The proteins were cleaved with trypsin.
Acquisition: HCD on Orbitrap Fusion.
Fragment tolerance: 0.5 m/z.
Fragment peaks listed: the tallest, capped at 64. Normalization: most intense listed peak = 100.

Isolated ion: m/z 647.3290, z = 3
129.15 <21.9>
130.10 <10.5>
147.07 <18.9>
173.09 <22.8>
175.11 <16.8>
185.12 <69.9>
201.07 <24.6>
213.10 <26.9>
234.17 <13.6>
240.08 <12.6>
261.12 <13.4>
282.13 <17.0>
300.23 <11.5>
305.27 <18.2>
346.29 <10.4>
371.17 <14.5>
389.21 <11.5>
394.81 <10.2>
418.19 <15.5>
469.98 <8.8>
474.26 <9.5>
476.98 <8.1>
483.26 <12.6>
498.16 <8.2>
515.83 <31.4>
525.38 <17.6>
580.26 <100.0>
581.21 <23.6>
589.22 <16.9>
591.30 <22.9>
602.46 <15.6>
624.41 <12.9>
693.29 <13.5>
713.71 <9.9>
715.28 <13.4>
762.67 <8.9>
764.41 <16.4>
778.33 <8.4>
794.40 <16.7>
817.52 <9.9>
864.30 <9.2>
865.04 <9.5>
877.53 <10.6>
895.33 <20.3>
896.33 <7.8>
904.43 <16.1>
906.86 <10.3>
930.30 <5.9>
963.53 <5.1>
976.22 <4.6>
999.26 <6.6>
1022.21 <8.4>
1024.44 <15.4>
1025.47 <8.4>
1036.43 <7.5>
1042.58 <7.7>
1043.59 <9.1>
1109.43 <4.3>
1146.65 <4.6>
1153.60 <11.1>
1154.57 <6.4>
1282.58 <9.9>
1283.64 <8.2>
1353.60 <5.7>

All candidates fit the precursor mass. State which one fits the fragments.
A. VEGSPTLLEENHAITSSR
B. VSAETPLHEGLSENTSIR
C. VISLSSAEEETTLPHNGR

Final answer: C, VISLSSAEEETTLPHNGR. Matches among the b and y ions: 3 for A, 4 for B and 16 for C.

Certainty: 0.99
Peaks accounted for: {"y5": 580.26, "a2": 185.12, "b2": 213.10, "y5 isotope": 581.21, "y8": 895.33, "b3-H2O": 282.13, "y1": 175.11, "y7": 794.40, "y14++": 764.41, "y9": 1024.44, "y6": 693.29, "b12++": 624.41, "y4": 483.26, "b3": 300.23, "y10": 1153.60, "y11": 1282.58, "y16++": 864.30, "y9 isotope": 1025.47, "y11 isotope": 1283.64, "y8 isotope": 896.33, "y10 isotope": 1154.57, "y12": 1353.60, "b11": 1146.65}